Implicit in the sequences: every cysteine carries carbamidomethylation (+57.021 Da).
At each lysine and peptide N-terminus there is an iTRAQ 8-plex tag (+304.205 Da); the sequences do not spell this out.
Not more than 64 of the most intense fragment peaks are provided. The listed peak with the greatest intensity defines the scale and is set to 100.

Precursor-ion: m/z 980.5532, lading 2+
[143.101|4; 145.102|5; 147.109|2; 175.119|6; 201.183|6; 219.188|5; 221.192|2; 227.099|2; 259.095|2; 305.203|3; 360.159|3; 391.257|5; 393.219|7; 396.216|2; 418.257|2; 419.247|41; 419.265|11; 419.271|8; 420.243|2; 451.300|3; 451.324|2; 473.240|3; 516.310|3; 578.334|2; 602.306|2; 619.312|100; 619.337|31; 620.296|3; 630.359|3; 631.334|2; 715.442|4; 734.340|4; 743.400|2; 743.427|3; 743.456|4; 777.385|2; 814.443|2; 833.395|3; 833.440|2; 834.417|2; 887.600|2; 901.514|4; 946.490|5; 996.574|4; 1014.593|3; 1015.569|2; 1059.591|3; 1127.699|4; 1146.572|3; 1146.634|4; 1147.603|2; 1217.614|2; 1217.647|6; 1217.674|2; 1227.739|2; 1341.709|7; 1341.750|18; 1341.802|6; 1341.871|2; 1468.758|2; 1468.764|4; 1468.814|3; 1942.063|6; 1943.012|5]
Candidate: NPNLASLIVDPEFAR
P(correct): 99%
Molecular formula: C81[13C]7H142N23[15N]O26
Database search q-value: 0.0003
Observed mass: 1959.092 Da
Residues whose order the peaks leave open: N1-P2, I8-V9, P11-E12, F13-A14
Interpreted peaks: 175.119 y1 | 393.219 y3 | 619.312 y5 | 734.340 y6 | 946.490 y8 | 1059.591 y9 | 1146.634 y10 | 1217.647 y11 | 516.310 b2 | 630.359 b3 | 743.427 b4 | 901.514 b6 | 1014.593 b7 | 1341.750 b10 | 996.574 b7-H2O | 391.257 a1 | 715.442 a4

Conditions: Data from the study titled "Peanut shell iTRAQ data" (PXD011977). Species sampled: Arachis hypogaea. Conditions of this sample: run type: fraction series; material: shell; extract: high-pH reversed-phase peptide fraction; itraq channels: mixed treatment conditions. Protease used: trypsin. Acquired on TripleTOF 5600.